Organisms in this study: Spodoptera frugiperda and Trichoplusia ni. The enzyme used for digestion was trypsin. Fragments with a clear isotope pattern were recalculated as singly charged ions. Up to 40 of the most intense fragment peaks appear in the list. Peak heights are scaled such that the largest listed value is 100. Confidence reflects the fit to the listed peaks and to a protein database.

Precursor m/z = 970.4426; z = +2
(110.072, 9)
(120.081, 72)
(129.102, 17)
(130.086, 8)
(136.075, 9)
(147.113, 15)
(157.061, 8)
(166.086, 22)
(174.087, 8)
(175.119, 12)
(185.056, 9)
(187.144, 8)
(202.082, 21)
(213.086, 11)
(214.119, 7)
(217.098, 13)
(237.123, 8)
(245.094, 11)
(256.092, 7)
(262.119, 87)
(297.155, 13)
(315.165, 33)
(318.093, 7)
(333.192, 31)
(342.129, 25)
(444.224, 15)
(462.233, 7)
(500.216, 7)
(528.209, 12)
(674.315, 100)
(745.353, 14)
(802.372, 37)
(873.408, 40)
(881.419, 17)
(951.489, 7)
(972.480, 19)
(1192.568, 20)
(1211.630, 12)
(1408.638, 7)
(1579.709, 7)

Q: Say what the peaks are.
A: 674.32 = y5; 262.12 = b2; 120.08 = imm(F); 873.41 = y8; 802.37 = y7; 333.19 = y2; 342.13 = int. PDE; 202.08 = int. NS; 1192.57 = y11; 972.48 = y9; 129.10 = y1-18; 444.22 = y3-18; 147.11 = y1; 745.35 = y6; 297.16 = int. AGAP; 528.21 = int. PDEW; 213.09 = int. PD; 245.09 = b2-17; 136.08 = imm(Y); 130.09 = y1-17; 174.09 = int. NS-28; 214.12 = int. NV; 1579.71 = y15; 462.23 = y3; 1408.64 = y13

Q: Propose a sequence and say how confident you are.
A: FNVGNSEGYVAGAPDEWK
Conf.: high

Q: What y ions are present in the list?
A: y1, y2, y3, y5, y6, y7, y8, y9, y11, y13 and y15.

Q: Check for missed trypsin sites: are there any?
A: Zero.

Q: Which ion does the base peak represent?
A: The signal at m/z 674.315 corresponds to y5, namely the last 5 residues (PDEWK), charge 1+.